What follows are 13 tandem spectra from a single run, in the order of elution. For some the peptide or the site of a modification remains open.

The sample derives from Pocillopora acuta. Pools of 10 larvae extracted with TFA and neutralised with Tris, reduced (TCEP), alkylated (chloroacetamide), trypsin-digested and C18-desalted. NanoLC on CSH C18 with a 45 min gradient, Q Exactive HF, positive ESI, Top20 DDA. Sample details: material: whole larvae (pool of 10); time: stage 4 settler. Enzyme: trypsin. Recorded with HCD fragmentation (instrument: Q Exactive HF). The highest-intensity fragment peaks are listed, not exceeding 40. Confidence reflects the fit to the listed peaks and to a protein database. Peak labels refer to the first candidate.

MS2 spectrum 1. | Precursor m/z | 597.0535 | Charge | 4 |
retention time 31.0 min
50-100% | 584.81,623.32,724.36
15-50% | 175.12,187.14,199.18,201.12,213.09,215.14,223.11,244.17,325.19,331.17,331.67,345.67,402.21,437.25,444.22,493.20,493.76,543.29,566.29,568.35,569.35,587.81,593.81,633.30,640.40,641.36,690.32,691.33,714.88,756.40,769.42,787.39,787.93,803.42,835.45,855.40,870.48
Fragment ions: y1 +R 175.12 | y3 +VY 437.25 | y4 +E 566.29 | y5 +G 623.32 | y6 +T 724.36 | y7 +M 855.40 | b8(2+) 444.22 | b9(2+) +V 493.76 | b10(2+) +V 543.29 | b11(2+) +T 593.81 | b13(2+) +LE 714.88 | y12-NH3(2+) 691.33 | b11-H2O(2+) 584.81 | b14-H2O(2+) 756.40 | a2 199.18 | internal TL-CO 187.14 | internal VT 201.12 | internal TL 215.14
Interpretation: ILHEAEGHVVTLETMTGEVYR via the M+1 peak (0.99)
Monoisotopic mass: 2383.1842 Da
Bond coverage: 11 of 20

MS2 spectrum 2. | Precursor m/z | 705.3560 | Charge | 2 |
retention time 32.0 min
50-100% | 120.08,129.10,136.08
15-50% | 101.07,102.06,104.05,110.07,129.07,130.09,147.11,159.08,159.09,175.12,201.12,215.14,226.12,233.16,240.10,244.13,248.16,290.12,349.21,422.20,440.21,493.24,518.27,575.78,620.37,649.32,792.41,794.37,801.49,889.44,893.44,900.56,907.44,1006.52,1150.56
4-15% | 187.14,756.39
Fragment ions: y1 +K 147.11 | y7 794.37 | y8 +V 893.44 | y9 +L 1006.52 | b2 +TG 159.08 | b3 +M 290.12 | y1-H2O 129.10 | y1-NH3 130.09 | imm E 102.06 | imm M 104.05
Interpretation: TGMILVC(cam)GEITSK via the M+1 peak (0.90)
Monoisotopic mass: 1407.7102 Da
Bond coverage: 6 of 12

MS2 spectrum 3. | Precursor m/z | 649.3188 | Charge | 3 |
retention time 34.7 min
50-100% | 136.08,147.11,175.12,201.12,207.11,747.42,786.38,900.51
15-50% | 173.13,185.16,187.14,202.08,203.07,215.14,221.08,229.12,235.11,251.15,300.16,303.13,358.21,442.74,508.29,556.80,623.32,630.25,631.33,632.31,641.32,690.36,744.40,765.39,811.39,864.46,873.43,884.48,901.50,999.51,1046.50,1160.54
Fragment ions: y1 +K 147.11 | y3 +PN 358.21 | y7 744.40 | y8 +E 873.43 | b7-H2O 811.39
Interpretation: Q(deam)EDVDKIMLELDGTPNK (0.45); or QEDVDKIMLELDGTPNK via the M+1 peak (0.05)
The extra dalton could be deamidation or an isotope peak.

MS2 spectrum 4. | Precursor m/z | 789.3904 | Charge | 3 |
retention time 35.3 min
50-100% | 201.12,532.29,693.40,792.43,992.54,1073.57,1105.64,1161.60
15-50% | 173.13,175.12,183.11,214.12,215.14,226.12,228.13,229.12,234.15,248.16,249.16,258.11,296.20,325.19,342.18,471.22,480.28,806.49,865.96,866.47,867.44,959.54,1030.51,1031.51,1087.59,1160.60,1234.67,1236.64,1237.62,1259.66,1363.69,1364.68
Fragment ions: y2 +TK 248.16 | y9 1073.57 | y10 +S 1160.60 | y11 +V 1259.66 | y15(2+) 792.43 | y16(2+) +F 865.96 | b2 +LD 229.12 | y19-NH3(2+) 1031.51 | a2 201.12 | internal PGA 226.12 | internal GAV 228.13 | internal PGAV 325.19 | y16(2+) 13C 866.47 | y10 13C 1161.60
Interpretation: LDGNSM(ox)FPGAVVSPHYDSLLTK via the M+2 peak (0.85)
Monoisotopic mass: 2363.1467 Da
Bond coverage: 7 of 21

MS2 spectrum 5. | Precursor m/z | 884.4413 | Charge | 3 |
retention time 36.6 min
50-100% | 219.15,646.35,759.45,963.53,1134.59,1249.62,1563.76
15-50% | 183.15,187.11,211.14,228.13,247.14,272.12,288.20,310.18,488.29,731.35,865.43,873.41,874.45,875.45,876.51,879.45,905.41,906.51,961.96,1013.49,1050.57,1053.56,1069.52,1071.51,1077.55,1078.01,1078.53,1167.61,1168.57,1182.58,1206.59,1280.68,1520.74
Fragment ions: y2 +YK 310.18 | y9 1071.51 | y13(2+) 731.35 | y21(2+) 1182.58
Interpretation: IGDPLEADTLYGPVHSEM(ox)AVDIYK via the M+2 peak (0.60)

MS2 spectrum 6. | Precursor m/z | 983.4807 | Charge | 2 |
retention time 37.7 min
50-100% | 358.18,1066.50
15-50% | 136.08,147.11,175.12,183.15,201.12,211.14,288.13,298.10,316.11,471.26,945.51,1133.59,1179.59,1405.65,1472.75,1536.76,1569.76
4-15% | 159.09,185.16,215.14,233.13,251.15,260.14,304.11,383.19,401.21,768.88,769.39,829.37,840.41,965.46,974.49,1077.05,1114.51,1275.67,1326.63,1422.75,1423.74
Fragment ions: y1 +K 147.11 | y8 840.41 | y10 +PE 1066.50 | y11 +I 1179.59 | y12 +M(ox) 1326.63 | y14 +PI 1536.76 | y14(2+) 768.88 | b3 +EAD 316.11 | b3-H2O 298.10 | internal PIM(ox) 358.18 | internal IPIM(ox) 471.26 | imm Y 136.08 | y14(2+) 13C 769.39
Interpretation: EADIPIM(ox)IPEGSSADYLK via the M+1 peak (0.90)
Monoisotopic mass: 1963.9449 Da
Bond coverage: 7 of 17

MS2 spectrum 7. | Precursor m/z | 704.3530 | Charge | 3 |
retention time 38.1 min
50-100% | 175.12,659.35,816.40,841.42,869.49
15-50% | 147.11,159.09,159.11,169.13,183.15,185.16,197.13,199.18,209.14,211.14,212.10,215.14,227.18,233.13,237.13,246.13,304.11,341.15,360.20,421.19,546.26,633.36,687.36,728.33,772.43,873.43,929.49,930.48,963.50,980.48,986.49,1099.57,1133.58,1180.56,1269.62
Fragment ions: y1 +R 175.12 | y5 687.36 | y6 +E 816.40 | y7 +I 929.49 | y10 +PNE 1269.62 | b2 +HV 237.13 | b6 728.33 | b7 +L 841.42 | a2 209.14 | internal PNE 341.15
Interpretation: HVVNYDLPNEIEEFVHR via the M+1 peak (0.90)
Monoisotopic mass: 2109.0280 Da
Bond coverage: 7 of 16

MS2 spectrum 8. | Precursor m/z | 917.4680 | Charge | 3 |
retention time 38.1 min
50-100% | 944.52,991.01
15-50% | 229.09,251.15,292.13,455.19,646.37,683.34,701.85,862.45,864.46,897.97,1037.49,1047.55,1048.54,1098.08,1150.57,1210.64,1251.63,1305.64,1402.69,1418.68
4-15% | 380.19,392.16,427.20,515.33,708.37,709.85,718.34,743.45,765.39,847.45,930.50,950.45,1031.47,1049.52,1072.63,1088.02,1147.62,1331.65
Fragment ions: y7 847.45 | y8 +P 944.52 | y9 +K 1072.63 | y16(2+) 862.45 | y17(2+) +A 897.97 | y18(2+) +W 991.01 | y19(2+) +I 1047.55 | y20(2+) +T 1098.08 | y21(2+) +V 1147.62 | b3 +SGF 292.13 | b4 +Y 455.19 | a4 427.20
Interpretation: SGFYVTIWASQGGGQHKPPSELVFR via the M+2 peak (0.90)
Monoisotopic mass: 2747.3820 Da
Bond coverage: 10 of 24

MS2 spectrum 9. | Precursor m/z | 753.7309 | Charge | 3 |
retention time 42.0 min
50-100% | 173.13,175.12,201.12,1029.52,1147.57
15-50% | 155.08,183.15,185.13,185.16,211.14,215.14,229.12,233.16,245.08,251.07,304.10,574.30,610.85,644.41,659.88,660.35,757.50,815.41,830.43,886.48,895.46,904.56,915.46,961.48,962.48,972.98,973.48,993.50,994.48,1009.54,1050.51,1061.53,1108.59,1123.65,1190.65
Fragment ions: y6 644.41 | y8 +FL 904.56 | b16-NH3(2+) 962.48
Interpretation: FKKDYLNDDDVFLVDLGLK via the M+2 peak (0.50)

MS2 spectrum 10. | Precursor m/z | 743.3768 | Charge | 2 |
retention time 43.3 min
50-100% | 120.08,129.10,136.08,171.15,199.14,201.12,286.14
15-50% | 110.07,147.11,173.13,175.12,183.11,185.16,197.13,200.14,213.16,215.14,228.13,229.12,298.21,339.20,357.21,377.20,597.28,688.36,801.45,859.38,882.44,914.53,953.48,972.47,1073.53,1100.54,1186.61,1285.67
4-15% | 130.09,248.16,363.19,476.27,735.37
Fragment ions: y1 +K 147.11 | y2 +T 248.16 | y3 +D 363.19 | y4 +I 476.27 | y6 +C(cam)V 735.37 | y7 +F 882.44 | y8 +A 953.48 | y9 +F 1100.54 | b2 +LD 229.12 | b3 +G 286.14 | y1-H2O 129.10 | y1-NH3 130.09 | a2 201.12 | imm F 120.08
Interpretation: LDGVFAFC(cam)VIDTK via the M+1 peak (0.99)
Monoisotopic mass: 1483.7381 Da
Bond coverage: 10 of 12

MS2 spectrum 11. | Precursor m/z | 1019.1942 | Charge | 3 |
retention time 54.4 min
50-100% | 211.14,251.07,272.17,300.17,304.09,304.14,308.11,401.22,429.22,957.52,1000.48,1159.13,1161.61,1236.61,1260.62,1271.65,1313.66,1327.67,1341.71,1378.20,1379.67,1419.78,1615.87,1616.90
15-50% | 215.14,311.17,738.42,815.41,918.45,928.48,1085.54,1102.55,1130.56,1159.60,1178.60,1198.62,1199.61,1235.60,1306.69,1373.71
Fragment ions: y6 738.42 | y11 1313.66 | y21(2+) 1235.60 | y23(2+) +LA 1327.67 | y24(2+) +T 1378.20 | b2 +IW 300.17 | b3 +T 401.22 | b8 928.48 | b10 +RD 1199.61 | a2 272.17
Interpretation: IWTLADIDRDGKLDEDEFALAMYLIK via the M+1 peak (0.70)

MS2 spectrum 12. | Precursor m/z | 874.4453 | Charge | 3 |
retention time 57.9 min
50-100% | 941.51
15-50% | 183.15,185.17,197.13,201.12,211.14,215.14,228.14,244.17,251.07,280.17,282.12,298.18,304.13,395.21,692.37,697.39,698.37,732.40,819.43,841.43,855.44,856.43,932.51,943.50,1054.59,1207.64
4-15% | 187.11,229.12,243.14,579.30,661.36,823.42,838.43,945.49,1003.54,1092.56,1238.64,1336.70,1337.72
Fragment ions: y6 661.36 | y7 +A 732.40 | y8 +S 819.43 | y9 +I 932.51 | y10 +A 1003.54 | y12 +GF 1207.64 | b2 +VT 201.12 | b8 841.43 | b8-H2O 823.42
Interpretation: VTDSEPVIPLVDM(ox)GFAISATAINSR via the M+2 peak (0.85)
Monoisotopic mass: 2618.3262 Da
Bond coverage: 8 of 24

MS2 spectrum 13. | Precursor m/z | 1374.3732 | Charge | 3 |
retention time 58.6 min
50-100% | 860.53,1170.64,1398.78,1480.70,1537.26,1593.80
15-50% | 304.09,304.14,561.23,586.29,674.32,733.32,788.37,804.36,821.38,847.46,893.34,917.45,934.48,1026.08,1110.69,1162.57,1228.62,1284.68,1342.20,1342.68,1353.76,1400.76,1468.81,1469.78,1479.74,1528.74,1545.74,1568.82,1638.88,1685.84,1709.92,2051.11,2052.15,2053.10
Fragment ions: y8 860.53 | y10 +HL 1110.69 | y13 +DKD 1468.81 | y19 2051.11 | y19(2+) 1026.08 | y22(2+) +GMT 1170.64 | y24(2+) +LD 1284.68 | y25(2+) +D 1342.20 | y27(2+) +FQ 1479.74 | y28(2+) +D 1537.26 | y29(2+) +I 1593.80 | b7 821.38 | b8 +I 934.48 | b10 +ID 1162.57 | y28-NH3(2+) 1528.74 | b5-NH3 586.29 | b6-NH3 733.32 | b7-NH3 804.36 | b8-NH3 917.45 | internal DGM 304.09
Interpretation: FLLDNM(ox)AIIDFQDLDGMTPLMAAVDKDHLPTAAFLLK via the M+1 peak (0.90)
Monoisotopic mass: 4119.0771 Da
Bond coverage: 11 of 36